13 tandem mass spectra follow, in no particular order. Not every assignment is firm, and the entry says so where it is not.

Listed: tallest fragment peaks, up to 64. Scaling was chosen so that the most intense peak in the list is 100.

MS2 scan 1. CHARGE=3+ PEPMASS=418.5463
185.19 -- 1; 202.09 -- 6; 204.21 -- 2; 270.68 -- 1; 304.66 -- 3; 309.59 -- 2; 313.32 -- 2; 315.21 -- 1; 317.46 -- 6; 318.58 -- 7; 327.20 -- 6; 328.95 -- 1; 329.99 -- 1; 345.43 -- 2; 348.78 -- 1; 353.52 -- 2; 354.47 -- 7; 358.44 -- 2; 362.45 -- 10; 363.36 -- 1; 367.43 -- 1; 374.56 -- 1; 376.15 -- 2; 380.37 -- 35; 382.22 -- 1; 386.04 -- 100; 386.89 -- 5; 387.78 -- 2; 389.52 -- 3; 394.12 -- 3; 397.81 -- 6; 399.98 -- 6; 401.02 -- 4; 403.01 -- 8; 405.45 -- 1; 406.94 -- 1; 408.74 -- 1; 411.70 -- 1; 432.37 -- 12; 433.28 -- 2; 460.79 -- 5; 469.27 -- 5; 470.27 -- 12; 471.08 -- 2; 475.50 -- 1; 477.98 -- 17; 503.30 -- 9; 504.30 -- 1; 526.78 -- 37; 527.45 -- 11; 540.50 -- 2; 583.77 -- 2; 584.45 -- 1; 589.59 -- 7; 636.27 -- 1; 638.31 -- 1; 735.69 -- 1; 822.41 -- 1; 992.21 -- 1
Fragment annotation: 317.46 y3+ | 432.37 y4+ | 503.30 y5+ | 470.27 y8++ | 526.78 y9++ | 583.77 y10++ | 202.09 b2+ | 376.15 b6++ | 469.27 b8++ | 477.98 y9-H3PO4++ | 327.20 b6-H3PO4++ | 403.01 b7-H2O++ | 386.04 prec-H3PO4+++ | 433.28 y4+ M+1 | 504.30 y5+ M+1
Candidate sequences:
#1 SNLRS[Phospho]LADIGK [confident]

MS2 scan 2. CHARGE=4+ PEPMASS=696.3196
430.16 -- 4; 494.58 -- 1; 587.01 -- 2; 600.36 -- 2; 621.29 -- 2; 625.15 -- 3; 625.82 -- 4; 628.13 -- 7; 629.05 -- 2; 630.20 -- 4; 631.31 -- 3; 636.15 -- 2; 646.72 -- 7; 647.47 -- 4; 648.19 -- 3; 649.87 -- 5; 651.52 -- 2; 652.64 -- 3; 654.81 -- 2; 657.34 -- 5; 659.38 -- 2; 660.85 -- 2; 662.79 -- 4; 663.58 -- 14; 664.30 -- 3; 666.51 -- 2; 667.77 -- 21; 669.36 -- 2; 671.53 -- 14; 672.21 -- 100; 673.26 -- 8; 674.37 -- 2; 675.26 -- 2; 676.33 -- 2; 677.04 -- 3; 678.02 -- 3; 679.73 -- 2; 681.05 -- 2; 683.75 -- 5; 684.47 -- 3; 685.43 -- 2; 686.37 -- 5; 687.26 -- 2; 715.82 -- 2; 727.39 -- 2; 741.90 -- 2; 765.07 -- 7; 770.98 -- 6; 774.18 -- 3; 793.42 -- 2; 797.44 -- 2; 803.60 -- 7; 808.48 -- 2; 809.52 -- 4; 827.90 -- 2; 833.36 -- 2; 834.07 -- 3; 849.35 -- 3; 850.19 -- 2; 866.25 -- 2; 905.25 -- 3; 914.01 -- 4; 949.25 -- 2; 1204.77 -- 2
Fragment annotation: 430.16 b9-H3PO4++ | 715.82 b14-H3PO4++ | 672.21 prec-H3PO4++++
Candidate sequences:
#1 S[Phospho]VSHGSNHAQNAEEQRNEPSVSIPK [doubtful]
#2 SVS[Phospho]HGSNHAQNAEEQRNEPSVSIPK [doubtful]
#3 SVSHGS[Phospho]NHAQNAEEQRNEPSVSIPK [doubtful]
The fragments leave the site open.

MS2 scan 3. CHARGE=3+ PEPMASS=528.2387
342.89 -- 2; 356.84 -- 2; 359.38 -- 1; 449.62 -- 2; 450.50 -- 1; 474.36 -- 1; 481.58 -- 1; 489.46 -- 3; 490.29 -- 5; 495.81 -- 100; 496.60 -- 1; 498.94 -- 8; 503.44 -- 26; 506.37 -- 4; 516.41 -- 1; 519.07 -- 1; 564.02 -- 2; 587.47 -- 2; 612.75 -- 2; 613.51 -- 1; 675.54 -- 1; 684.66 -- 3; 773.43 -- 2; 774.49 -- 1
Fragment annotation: 587.47 y5+ | 773.43 y7+ | 498.94 b8++ | 356.84 b6-H3PO4++ | 449.62 b8-H3PO4++ | 495.81 prec-H3PO4+++ | 774.49 y7+ M+1
Candidate sequences:
#1 YRADS[Phospho]HGELDLAR [fairly confident]

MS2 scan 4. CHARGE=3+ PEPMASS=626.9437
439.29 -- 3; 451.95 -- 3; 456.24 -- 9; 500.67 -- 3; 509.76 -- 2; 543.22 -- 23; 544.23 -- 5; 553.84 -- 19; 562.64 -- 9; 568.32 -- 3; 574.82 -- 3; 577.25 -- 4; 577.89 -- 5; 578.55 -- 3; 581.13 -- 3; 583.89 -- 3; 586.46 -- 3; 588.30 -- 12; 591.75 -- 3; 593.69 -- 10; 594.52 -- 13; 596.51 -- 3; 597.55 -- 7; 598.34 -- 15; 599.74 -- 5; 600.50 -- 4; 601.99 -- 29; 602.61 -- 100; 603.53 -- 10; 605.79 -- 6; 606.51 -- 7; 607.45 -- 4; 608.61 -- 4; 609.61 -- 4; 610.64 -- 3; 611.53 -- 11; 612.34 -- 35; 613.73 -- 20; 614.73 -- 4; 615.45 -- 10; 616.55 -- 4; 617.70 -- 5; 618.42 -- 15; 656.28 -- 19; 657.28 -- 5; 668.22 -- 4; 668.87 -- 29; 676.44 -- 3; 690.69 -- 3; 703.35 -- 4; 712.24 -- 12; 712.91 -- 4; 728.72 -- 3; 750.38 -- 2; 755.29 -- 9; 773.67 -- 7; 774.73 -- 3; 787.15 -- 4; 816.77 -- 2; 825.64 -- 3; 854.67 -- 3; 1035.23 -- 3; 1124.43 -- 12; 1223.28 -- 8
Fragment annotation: 456.24 y4+ | 543.22 y5+ | 656.28 y6+ | 755.29 y7+ | 1124.43 b11+ | 562.64 b11++ | 612.34 b12++ | 668.87 b13++ | 712.24 b14++ | 553.84 b11-H2O++ | 594.52 prec-H3PO4+++ | 544.23 y5+ M+1 | 657.28 y6+ M+1
Candidate sequences:
#1 LPATS[Phospho]AESESAVISNGEH [tentative]
#2 LPAT[Phospho]SAESESAVISNGEH [doubtful]
#3 LPATSAES[Phospho]ESAVISNGEH [doubtful]
#4 LPATSAESES[Phospho]AVISNGEH [doubtful]
The fragments leave the site open.

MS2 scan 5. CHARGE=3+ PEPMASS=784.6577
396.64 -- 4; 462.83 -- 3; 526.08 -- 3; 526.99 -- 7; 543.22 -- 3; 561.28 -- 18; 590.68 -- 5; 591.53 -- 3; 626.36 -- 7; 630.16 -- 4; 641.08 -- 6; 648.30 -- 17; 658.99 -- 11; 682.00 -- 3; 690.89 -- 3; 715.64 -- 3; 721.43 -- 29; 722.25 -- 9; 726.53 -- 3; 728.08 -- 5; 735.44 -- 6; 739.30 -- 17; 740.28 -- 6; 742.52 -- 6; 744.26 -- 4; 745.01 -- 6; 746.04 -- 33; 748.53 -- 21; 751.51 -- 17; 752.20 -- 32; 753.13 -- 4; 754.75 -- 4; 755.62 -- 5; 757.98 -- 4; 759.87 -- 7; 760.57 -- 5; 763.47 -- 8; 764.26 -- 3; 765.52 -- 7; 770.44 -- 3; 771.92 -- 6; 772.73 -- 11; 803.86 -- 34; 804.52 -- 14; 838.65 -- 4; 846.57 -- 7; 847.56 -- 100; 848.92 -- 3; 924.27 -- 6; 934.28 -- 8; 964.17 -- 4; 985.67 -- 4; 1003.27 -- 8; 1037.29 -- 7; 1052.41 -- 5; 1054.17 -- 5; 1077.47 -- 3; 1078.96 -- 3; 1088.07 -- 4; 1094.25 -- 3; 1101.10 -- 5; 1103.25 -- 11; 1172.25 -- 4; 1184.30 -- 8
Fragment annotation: 924.27 y7+ | 1052.41 y8+ | 626.36 y10++ | 690.89 y11++ | 803.86 y13++ | 847.56 y14++ | 746.04 b7+ | 1103.25 b19++ | 561.28 b6-H3PO4+ | 648.30 b7-H3PO4+ | 752.20 prec-H3PO4+++
Candidate sequences:
#1 SLSS[Phospho]GFSPEEAQQQDEEFEK [tentative]
#2 SLS[Phospho]SGFSPEEAQQQDEEFEK [doubtful]
#3 S[Phospho]LSSGFSPEEAQQQDEEFEK [doubtful]
The fragments leave the site open.

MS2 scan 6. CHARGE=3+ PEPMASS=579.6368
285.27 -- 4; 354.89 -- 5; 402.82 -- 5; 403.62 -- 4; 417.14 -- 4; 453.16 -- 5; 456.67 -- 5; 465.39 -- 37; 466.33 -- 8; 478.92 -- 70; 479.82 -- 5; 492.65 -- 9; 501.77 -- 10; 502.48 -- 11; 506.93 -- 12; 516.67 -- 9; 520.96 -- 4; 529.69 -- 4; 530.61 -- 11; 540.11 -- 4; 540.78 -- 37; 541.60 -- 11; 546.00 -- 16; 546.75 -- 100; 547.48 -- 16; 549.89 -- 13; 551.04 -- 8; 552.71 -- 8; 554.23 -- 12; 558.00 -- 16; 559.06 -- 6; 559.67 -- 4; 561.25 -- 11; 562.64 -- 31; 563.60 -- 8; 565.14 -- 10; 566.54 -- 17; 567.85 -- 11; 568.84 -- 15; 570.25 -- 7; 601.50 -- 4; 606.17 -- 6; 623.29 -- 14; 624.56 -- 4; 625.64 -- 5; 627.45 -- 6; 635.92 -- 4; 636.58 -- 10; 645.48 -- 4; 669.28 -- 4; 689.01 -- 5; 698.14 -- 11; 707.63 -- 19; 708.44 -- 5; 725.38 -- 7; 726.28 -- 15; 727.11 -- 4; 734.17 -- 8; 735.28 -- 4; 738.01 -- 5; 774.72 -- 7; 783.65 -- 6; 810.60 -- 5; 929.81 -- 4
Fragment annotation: 570.25 y5+ | 669.28 y6+ | 726.28 y7+ | 558.00 y11++ | 601.50 y12++ | 623.29 b6+ | 698.14 b14++ | 546.75 prec-H3PO4+++ | 727.11 y7+ M+1
Candidate sequences:
#1 VLAAT[Phospho]STLSSGVNLPAR [tentative]
#2 VLAATSTLS[Phospho]SGVNLPAR [doubtful]
#3 VLAATS[Phospho]TLSSGVNLPAR [doubtful]
#4 VLAATSTLSS[Phospho]GVNLPAR [doubtful]
The fragments leave the site open.

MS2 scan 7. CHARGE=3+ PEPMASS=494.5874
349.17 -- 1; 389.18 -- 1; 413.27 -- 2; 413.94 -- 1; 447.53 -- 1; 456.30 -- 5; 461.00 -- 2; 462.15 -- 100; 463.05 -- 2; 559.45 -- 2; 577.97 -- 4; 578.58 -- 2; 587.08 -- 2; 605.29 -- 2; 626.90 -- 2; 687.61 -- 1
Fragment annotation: 456.30 y8-H2O++ | 577.97 y10-H3PO4++ | 413.27 b7-H3PO4++ | 462.15 prec-H3PO4+++
Candidate sequences:
#1 TKS[Phospho]RIEQGIVDR [leaning]
#2 T[Phospho]KSRIEQGIVDR [doubtful]
The fragments leave the site open.

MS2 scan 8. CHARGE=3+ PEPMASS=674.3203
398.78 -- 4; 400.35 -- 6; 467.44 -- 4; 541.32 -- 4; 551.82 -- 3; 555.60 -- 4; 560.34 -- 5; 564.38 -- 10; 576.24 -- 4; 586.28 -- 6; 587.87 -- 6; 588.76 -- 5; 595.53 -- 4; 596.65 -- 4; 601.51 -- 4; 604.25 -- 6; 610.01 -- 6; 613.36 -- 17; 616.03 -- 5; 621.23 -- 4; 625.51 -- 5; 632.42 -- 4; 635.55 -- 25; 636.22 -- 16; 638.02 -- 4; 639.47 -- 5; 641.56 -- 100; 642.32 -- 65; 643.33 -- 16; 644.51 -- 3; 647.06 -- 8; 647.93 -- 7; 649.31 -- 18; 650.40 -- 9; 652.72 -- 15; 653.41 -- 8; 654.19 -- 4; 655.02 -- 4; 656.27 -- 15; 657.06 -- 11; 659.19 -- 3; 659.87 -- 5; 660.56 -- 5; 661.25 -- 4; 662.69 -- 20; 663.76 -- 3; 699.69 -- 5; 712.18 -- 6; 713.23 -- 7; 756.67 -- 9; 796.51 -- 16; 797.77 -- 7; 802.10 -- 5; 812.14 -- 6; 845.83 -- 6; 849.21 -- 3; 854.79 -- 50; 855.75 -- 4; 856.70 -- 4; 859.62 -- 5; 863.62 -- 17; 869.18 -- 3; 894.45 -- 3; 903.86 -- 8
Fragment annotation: 400.35 y4+ | 586.28 y6+ | 796.51 y8+ | 903.86 y18++ | 613.36 b12++ | 854.79 y18-H3PO4++ | 564.38 b12-H3PO4++ | 652.72 b13-H2O++ | 641.56 prec-H3PO4+++
Candidate sequences:
#1 SKSQSSGSS[Phospho]ATHPISVPGAR [doubtful]
#2 S[Phospho]KSQSSGSSATHPISVPGAR [doubtful]
#3 SKSQSSGS[Phospho]SATHPISVPGAR [doubtful]
#4 SKSQS[Phospho]SGSSATHPISVPGAR [doubtful]
The fragments leave the site open.

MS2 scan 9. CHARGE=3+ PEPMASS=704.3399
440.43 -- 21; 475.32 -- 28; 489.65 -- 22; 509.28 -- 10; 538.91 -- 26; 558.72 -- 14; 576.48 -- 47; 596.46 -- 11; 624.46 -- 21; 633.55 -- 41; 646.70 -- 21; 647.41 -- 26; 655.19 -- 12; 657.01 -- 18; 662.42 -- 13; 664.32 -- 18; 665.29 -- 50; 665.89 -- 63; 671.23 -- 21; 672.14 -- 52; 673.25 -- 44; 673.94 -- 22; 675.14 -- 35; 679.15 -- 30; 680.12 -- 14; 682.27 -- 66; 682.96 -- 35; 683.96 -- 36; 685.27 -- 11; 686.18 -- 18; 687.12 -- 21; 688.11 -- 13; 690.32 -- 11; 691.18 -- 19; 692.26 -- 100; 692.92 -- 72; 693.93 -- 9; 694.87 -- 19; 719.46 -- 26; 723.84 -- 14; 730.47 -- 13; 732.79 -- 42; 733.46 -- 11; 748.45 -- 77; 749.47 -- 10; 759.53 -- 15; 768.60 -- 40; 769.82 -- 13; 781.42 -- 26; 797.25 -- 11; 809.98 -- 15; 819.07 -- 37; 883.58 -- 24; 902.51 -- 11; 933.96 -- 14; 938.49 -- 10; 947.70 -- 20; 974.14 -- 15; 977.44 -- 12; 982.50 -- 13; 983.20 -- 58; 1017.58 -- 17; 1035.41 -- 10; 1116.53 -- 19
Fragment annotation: 475.32 y4+ | 576.48 y5+ | 647.41 y6+ | 748.45 y7+ | 665.89 y13++ | 781.42 b6+ | 977.44 b8+ | 538.91 b9++ | 596.46 b10++ | 682.27 b12++ | 732.79 b13++ | 768.60 b14++ | 819.07 b15++ | 883.58 b16++ | 947.70 b17++ | 983.20 b18++ | 440.43 b8-H3PO4++ | 633.55 b12-H3PO4++ | 683.96 b13-H3PO4++ | 719.46 b14-H3PO4++ | 759.53 b14-H2O++ | 974.14 b18-H2O++ | 672.14 prec-H3PO4+++ | 749.47 y7+ M+1
Candidate sequences:
#1 RS[Phospho]LSEQPVVDTATATEQAK [leaning]
#2 RSLS[Phospho]EQPVVDTATATEQAK [doubtful]
The fragments leave the site open.

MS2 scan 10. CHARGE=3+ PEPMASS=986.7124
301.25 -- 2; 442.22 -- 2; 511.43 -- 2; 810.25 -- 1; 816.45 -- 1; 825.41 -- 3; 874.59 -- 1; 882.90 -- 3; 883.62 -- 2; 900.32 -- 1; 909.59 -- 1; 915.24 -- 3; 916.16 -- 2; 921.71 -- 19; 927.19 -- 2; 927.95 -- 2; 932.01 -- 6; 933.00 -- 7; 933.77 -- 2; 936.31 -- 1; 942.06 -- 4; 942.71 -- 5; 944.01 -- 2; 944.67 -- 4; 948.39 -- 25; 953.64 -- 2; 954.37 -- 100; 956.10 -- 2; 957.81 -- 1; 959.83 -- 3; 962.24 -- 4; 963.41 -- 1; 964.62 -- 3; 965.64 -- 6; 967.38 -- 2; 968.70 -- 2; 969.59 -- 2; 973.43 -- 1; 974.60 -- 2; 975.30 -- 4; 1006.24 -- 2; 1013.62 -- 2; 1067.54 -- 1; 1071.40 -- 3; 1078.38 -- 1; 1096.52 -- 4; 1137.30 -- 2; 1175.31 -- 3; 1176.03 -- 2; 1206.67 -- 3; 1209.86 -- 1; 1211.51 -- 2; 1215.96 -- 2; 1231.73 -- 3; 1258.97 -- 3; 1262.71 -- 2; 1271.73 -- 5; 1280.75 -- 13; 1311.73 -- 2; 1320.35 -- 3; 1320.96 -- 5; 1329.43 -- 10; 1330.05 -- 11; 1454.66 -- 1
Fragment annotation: 1096.52 y10+ | 1211.51 y11+ | 1454.66 y13+ | 944.67 y16++ | 1258.97 y21++ | 1071.40 b9+ | 932.01 b15++ | 973.43 b9-H3PO4+ | 882.90 b15-H3PO4++ | 964.62 b16-H3PO4++ | 1280.75 b22-H3PO4++ | 1329.43 b22++ or b23-H3PO4++ | 954.37 prec-H3PO4+++
Candidate sequences:
#1 GRLDS[Phospho]SEMDHS[Phospho]ENEDYTM[Oxidation]SSPLPGK [tentative]
#2 GRLDSS[Phospho]EMDHS[Phospho]ENEDYTM[Oxidation]SSPLPGK [tentative]
The fragments leave the site open.

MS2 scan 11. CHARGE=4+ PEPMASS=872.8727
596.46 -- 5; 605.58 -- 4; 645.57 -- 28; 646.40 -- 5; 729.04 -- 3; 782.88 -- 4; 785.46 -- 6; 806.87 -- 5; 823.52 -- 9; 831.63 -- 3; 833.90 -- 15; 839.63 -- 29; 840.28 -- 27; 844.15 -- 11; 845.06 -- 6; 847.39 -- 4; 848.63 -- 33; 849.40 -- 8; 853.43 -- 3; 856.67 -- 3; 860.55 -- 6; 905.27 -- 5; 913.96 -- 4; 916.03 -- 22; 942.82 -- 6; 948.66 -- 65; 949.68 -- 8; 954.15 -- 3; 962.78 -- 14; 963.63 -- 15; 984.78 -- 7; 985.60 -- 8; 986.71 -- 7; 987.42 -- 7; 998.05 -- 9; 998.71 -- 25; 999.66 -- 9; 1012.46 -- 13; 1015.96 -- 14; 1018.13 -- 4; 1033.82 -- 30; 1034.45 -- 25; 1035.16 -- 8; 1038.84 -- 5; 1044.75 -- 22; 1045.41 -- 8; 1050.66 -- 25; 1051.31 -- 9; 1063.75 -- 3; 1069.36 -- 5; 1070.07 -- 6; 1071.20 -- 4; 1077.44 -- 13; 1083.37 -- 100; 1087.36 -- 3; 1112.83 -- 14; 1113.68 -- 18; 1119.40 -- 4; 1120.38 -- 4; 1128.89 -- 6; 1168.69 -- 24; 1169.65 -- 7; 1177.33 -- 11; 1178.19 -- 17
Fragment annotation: 645.57 y10++ | 948.66 y24+++ | 1083.37 y28+++ | 860.55 y7-H3PO4+ | 840.28 b8-H2O+ | 1015.96 y26+++ or y17-H3PO4++ | 1077.44 y8-H2O+ or y28-H2O+++ | 848.63 prec-H3PO4++++
Candidate sequences:
#1 LQDSSDPDTGSEEEVSSRLS[Phospho]PPHS[Phospho]PRDFTR [tentative]
#2 LQDSSDPDTGSEEEVSS[Phospho]RLSPPHS[Phospho]PRDFTR [doubtful]
#3 LQDSSDPDTGSEEEVS[Phospho]SRLSPPHS[Phospho]PRDFTR [doubtful]
#4 LQDSSDPDTGSEEEVSSRLS[Phospho]PPHSPRDFT[Phospho]R [doubtful]
The fragments leave the site open.

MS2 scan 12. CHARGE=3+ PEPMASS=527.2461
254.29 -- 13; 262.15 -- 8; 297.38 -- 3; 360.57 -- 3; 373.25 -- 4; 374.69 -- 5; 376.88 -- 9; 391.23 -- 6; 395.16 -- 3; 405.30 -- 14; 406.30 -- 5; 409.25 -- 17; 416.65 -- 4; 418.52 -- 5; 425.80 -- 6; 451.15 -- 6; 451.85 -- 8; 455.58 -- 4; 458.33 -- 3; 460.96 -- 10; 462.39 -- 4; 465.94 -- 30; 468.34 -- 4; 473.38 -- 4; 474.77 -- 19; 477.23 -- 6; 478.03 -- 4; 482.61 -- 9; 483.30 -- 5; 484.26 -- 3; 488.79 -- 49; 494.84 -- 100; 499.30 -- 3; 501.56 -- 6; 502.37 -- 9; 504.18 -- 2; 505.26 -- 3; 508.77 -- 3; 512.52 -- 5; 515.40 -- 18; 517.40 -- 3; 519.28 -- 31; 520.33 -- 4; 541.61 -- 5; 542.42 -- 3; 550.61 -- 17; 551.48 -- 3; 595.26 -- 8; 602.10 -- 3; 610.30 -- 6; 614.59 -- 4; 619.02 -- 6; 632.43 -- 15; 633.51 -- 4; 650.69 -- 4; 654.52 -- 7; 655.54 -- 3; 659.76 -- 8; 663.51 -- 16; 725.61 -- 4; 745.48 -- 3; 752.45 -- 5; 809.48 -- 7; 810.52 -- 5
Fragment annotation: 262.15 y2+ | 391.23 y3+ | 519.28 y4+ | 632.43 y5+ | 745.48 y6+ | 395.16 b3+ | 474.77 b8++ | 502.37 y4-NH3+ | 663.51 y12-H3PO4++ | 425.80 b8-H3PO4++ | 465.94 b8-H2O++ | 482.61 b9-H3PO4++ | 654.52 b12-H3PO4++ | 409.25 b7-H2O++ or y11-H3PO4+++ | 494.84 prec-H3PO4+++ | 520.33 y4+ M+1 | 633.51 y5+ M+1
Candidate sequences:
#1 RTHS[Phospho]EGSLLQESR [fairly confident]

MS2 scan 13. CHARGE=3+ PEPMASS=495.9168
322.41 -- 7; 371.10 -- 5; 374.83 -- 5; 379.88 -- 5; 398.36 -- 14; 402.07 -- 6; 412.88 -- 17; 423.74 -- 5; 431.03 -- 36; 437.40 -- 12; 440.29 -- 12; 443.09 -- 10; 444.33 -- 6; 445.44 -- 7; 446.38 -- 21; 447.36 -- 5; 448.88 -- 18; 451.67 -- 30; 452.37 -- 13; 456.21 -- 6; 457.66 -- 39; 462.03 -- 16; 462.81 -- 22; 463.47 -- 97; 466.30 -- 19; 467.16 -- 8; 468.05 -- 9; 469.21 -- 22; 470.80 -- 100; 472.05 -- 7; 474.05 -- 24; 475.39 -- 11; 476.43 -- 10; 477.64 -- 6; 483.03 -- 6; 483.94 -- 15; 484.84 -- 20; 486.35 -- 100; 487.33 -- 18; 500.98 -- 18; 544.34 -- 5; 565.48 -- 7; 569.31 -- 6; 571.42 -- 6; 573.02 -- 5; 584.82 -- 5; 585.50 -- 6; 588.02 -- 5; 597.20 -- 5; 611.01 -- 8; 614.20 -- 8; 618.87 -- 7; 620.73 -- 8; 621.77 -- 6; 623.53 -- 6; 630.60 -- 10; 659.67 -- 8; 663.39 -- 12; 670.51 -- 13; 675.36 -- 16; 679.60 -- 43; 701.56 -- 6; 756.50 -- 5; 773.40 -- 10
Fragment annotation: 773.40 y6+ | 500.98 y8++ | 679.60 y11++ | 371.10 b3+ | 486.35 b4+ | 675.36 y6-H3PO4+ | 469.21 b4-NH3+ | 448.88 b8-H3PO4++ | 451.67 y7++ or y8-H3PO4++ | 670.51 b11++ or y11-H2O++ | 463.47 prec-H3PO4+++ | 487.33 b4+ M+1
Candidate sequences:
#1 KLEDVKNS[Phospho]PTFK [tentative]
#2 KLEDVKNSPT[Phospho]FK [doubtful]
The fragments leave the site open.

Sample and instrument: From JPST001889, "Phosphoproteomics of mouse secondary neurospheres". Sample organism: Mus musculus. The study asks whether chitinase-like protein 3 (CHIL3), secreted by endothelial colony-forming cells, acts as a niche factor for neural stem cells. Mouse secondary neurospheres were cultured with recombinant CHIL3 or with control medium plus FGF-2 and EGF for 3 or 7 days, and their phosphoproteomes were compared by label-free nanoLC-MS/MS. Proteins extracted from secondary neurospheres, digested, phosphopeptides enriched by HAMMOC (hydroxy acid-modified metal oxide chromatography), label-free nanoLC-MS/MS on LTQ Orbitrap, Mascot search, phosphopeptide peak areas clustered. Proteins were digested with trypsin. MS/MS acquired on LTQ Orbitrap. The fragment scans are low resolution (about ±0.5 m/z).